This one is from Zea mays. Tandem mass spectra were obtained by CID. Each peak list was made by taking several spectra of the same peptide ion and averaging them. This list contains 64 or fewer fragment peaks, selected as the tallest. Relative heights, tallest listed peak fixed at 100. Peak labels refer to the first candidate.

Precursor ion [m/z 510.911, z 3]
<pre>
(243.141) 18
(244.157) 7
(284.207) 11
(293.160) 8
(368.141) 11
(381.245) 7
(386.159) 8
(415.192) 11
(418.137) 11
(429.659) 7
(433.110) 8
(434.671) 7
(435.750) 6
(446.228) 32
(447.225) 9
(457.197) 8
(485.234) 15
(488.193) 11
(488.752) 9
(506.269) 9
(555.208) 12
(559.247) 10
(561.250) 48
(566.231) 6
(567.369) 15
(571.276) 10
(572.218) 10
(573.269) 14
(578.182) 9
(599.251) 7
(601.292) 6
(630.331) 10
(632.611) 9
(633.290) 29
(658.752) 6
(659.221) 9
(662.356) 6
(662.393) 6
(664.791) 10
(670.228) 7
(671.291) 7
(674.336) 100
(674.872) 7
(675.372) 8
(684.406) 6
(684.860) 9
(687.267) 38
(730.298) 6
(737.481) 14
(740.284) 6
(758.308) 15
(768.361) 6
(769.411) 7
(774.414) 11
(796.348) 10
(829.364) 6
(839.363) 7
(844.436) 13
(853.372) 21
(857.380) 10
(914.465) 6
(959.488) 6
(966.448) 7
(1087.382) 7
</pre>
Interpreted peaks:
446.228 y4+
561.250 y5+
674.336 y6+
844.436 y8+
959.488 y9+
573.269 y10++
386.159 b5+
572.218 b6+
687.267 b7+
758.308 b8+
857.380 b9+
671.291 y12-H2O++
368.141 b5-H2O+
740.284 b8-H2O+
839.363 b9-H2O+
730.298 a8+
829.364 a9+
447.225 y4+ isotope
Putative peptide: GGGVDWDAVIDAEAR [almost certain]
Mods: none
Elemental formula: C65H99N19O24
Explained intensity: 44%
Residues whose order the peaks leave open: G1-D5, A12-R15